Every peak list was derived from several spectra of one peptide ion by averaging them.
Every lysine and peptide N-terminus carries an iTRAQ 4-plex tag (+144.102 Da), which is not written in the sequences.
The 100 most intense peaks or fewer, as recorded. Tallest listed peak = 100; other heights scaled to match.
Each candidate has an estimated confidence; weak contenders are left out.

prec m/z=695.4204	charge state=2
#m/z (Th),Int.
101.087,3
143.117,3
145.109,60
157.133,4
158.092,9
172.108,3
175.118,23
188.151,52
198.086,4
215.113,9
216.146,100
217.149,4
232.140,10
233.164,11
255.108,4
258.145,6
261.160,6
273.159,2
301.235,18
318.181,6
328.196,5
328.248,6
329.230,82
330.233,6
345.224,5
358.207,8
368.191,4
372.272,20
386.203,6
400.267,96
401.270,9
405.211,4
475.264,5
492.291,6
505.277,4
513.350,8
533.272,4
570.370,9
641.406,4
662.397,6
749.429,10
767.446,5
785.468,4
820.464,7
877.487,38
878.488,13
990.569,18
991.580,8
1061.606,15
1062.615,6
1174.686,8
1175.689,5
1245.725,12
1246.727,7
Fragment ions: [(216.146, "b1"), (400.267, "b3"), (329.230, "b2"), (145.109, "whole tag"), (188.151, "a1"), (877.487, "y9"), (175.118, "y1"), (372.272, "a3"), (990.569, "y10"), (301.235, "a2"), (1061.606, "y11"), (878.488, "y9 iso1"), (233.164, "int IF-CO"), (232.140, "y2"), (749.429, "y7"), (215.113, "y2-NH3"), (570.370, "b5"), (158.092, "y1-NH3"), (401.270, "b3 iso1"), (513.350, "b4"), (1174.686, "y12"), (991.580, "y10 iso1"), (820.464, "y8"), (492.291, "y4"), (662.397, "y6"), (261.160, "int IF"), (258.145, "int SGI"), (330.233, "b2 iso1"), (1062.615, "y11 iso1"), (318.181, "int GIF"), (328.196, "y3-NH3"), (1175.689, "y12 iso1"), (345.224, "y3"), (767.446, "b8-H2O"), (475.264, "y4-NH3"), (641.406, "b6"), (217.149, "b1 iso1"), (405.211, "int SGIF"), (785.468, "b8")]
Possible identities:
1. ALALGASGIFIGR (confidence 99%)
Calculated monoisotopic mass: 1388.8262 Da
Backbone bonds with an ion: 12 of 12
Order not fixed by the main ion series: none

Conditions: The sample analysed here came from Arabidopsis thaliana. Fragment ions were generated by HCD.